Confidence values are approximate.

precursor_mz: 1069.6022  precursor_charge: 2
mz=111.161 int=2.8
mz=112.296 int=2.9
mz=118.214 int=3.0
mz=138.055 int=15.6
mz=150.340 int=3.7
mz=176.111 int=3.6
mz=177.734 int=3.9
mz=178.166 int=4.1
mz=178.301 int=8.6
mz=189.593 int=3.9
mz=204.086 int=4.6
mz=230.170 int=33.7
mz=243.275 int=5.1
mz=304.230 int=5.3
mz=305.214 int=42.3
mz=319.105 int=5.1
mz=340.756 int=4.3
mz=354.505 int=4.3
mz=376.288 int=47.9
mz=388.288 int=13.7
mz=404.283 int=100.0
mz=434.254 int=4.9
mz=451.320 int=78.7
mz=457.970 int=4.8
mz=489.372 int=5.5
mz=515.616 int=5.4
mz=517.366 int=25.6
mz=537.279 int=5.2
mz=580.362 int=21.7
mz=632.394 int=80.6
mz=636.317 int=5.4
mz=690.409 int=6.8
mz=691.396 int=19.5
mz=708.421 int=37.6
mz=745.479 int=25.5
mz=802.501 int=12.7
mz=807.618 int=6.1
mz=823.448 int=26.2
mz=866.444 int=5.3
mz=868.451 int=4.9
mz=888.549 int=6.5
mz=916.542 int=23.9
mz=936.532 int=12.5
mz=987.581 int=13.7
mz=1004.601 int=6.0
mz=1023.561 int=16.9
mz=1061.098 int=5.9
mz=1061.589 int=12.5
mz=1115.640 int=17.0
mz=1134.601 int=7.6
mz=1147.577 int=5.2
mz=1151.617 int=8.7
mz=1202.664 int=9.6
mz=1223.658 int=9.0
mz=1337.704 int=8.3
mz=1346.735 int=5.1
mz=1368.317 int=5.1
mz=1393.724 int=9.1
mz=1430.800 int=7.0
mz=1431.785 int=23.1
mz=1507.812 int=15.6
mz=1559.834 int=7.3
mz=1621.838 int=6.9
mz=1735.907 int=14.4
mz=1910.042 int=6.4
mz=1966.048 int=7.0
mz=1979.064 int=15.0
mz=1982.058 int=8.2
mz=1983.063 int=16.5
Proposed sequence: (+304.21)-VIDLGNAQSLDQEK(+304.21), secure
Error: +1.1 ppm | Protein's organism: Mus musculus | Neutral mass: 2137.190 Da | Residues whose order the peaks leave open: none
Explained peaks: 451.320: y1+, 580.362: y2+, 708.421: y3+, 823.448: y4+, 936.532: y5+, 1023.561: y6+, 1151.617: y7+, 1393.724: y10+, 1621.838: y12+, 404.283: b1+, 517.366: b2+, 632.394: b3+, 745.479: b4+, 802.501: b5+, 916.542: b6+, 987.581: b7+, 1115.640: b8+, 1202.664: b9+, 690.409: y3-H2O+, 691.396: y3-NH3+, 1134.601: y7-NH3+, 376.288: a1+, 489.372: a2+, 888.549: a6+, 305.214: tag ion

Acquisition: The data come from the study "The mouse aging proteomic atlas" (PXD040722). The sample was prepared from Mus musculus. The sample: strain: C57BL/6J; genotype: wild type; mixed in run: ages 6, 15, 24 and 30 months. The peptides come from proteins digested with trypsin. Analysis was carried out on Orbitrap Fusion Lumos.